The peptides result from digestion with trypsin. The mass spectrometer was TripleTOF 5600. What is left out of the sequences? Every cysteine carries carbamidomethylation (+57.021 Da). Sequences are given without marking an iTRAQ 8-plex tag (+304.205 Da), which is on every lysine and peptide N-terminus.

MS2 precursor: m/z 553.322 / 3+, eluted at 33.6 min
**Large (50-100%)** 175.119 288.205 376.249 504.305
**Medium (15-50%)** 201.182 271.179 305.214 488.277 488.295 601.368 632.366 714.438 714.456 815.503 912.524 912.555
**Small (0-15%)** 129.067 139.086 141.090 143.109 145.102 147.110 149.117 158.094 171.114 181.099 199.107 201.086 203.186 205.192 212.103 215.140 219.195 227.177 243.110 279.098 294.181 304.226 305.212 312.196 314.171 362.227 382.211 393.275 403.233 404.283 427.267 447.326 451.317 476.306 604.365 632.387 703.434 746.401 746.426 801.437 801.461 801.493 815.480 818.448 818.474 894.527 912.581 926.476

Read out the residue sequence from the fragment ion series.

Precursor neutral mass is 1656.944 Da (m/z 553.322, charge state 3+).

Start at 19.018 (water plus a proton) and follow the y series from the C-terminus:
y1 175.119: +156.101 = R
y2 288.205: +113.086 = L/I
y4 488.277: +200.072 = maybe A + E; order not shown
y5 601.368: +113.091 = L/I
y6 714.456: +113.088 = L/I
y7 815.503: +101.047 = T
y8 912.555: +97.052 = P
Gap between the last y ion and the whole peptide (MH+): 745.40 = an open gap

b series, read from the N-terminus, beginning at a proton (1.007):
b1 376.249: +375.242 = A with the terminal +304.21
b2 504.305: +128.056 = Q
b3 632.366: +128.061 = Q
b4 746.401: +114.035 = N

Sequence with mass gaps: AQQNPTLL(200.072 Da)LR. Any L could be I.

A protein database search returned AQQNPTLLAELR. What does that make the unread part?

Gap 200.072 -> AE (200.080)
Its calculated mass is 1656.947 Da, and the precursor gives 1656.944.

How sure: high
Ion assignments:
| m/z | ion |
|---|---|
| 158.094 | y(1)-NH3 |
| 171.114 | internal-PT-CO |
| 175.119 | y(1) |
| 181.099 | internal-PT-H2O |
| 199.107 | internal-PT |
| 201.086 | internal-AE |
| 212.103 | internal-NP |
| 215.140 | internal-TL |
| 227.177 | internal-LL |
| 243.110 | internal-QN |
| 271.179 | y(2)-NH3 |
| 288.205 | y(2) |
| 305.214 | tag ion |
| 314.171 | internal-LAE |
| 376.249 | b(1) |
| 476.306 | a(2) |
| 488.277 | y(4) |
| 504.305 | b(2) |
| 601.368 | y(5) |
| 604.365 | a(3) |
| 632.366 | b(3) |
| 714.456 | y(6) |
| 746.401 | b(4) |
| 815.503 | y(7) |
| 894.527 | y(8)-H2O |
| 912.555 | y(8) |